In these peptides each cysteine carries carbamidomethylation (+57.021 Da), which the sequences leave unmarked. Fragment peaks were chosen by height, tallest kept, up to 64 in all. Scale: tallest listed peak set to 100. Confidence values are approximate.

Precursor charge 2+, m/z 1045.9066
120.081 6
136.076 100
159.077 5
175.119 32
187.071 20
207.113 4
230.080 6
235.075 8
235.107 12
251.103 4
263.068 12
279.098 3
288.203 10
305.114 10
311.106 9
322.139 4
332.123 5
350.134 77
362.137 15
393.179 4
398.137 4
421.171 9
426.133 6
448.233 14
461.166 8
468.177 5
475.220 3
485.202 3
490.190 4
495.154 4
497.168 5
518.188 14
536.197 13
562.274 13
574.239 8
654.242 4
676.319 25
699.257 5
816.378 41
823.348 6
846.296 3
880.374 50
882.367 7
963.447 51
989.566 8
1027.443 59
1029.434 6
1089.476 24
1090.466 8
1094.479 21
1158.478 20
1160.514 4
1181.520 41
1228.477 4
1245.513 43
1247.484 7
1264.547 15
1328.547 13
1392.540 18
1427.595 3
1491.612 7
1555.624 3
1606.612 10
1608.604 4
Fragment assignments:
mz,ion
175.12,y1
288.20,y2
448.23,y3
562.27,y4
676.32,y5
823.35,y6
880.37,y7
1027.44,y8
1158.48,y9
1245.51,y10
1392.54,y11
1555.62,y12
187.07,b2
350.13,b3
421.17,b4
536.20,b5
699.26,b6
846.30,b7
816.38,y7-CH4SO
963.45,y8-CH4SO
1094.48,y9-CH4SO
1181.52,y10-CH4SO
1228.48,y10-NH3
1328.55,y11-CH4SO
1491.61,y12-CH4SO
332.12,b3-H2O
518.19,b5-H2O
159.08,a2
322.14,a3
393.18,a4
207.11,int YA-CO
235.08,int M[Oxidation]S
235.11,int YA
251.10,int DY-CO
279.10,int DY
311.11,int YM[Oxidation]
398.14,int YM[Oxidation]S
426.13,int DYM[Oxidation]
497.17,int ADYM[Oxidation]
120.08,Imm-F
136.08,Imm-Y
Best match: GEYADYM[Oxidation]SMFGM[Oxidation]NNCIR (confidence 0.99)
Molecular formula: C86H127N23O30S4 | Precursor error: -0.7 ppm

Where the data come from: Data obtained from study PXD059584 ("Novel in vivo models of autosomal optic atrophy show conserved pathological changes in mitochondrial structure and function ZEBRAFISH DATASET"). The biological source of the sample is Danio rerio. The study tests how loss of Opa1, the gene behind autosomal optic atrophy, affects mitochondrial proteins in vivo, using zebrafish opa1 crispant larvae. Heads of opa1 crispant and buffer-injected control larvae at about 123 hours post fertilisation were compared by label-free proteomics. Sample conditions: material: larval heads. Proteins were proteolysed with trypsin. For these measurements the instrument was Q Exactive. Fragment m/z values are singly charged equivalents where a charge could be assigned, and as recorded otherwise.